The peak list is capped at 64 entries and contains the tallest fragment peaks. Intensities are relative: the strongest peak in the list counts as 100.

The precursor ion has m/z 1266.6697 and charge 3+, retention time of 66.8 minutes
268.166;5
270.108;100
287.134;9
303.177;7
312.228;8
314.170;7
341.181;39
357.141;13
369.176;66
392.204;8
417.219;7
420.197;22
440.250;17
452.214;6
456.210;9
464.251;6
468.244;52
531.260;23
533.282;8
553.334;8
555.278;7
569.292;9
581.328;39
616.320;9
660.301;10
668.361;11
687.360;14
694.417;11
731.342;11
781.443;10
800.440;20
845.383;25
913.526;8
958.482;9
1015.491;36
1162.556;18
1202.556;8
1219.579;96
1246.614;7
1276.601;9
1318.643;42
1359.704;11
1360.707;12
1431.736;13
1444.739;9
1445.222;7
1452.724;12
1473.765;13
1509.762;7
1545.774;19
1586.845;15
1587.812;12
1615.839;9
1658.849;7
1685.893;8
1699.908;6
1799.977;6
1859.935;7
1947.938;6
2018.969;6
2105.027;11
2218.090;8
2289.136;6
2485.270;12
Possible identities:
* LSPGDVVIIPAGH(cam)PVAISASSNLNLVGFGINAENNQR [70%]
Neutral mass: 3796.987 Da
Matched peaks: [(268.166, "int PVA"), (270.108, "int PGD"), (303.177, "y2"), (312.228, "int VVI"), (314.170, "int DVV"), (357.141, "int SPGD"), (369.176, "int PGDV"), (417.219, "y3"), (420.197, "int PAGH(cam)"), (452.214, "b5-H2O"), (468.244, "int PGDVV"), (531.260, "y4"), (569.292, "b6"), (581.328, "int PGDVVI"), (616.320, "int PAGH(cam)PV"), (660.301, "y5"), (668.361, "b7"), (731.342, "y6"), (781.443, "b8"), (845.383, "y7"), (1015.491, "y9"), (1162.556, "y10"), (1202.556, "y11-NH3"), (1219.579, "y11"), (1318.643, "y12"), (1431.736, "y13"), (1452.724, "y28++"), (1545.774, "y14"), (1658.849, "y15"), (1859.935, "y17"), (2105.027, "y20"), (2218.090, "y21"), (2289.136, "y22"), (2485.270, "y24")]

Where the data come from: Proteolysis was carried out with trypsin. Fragmentation type: HCD.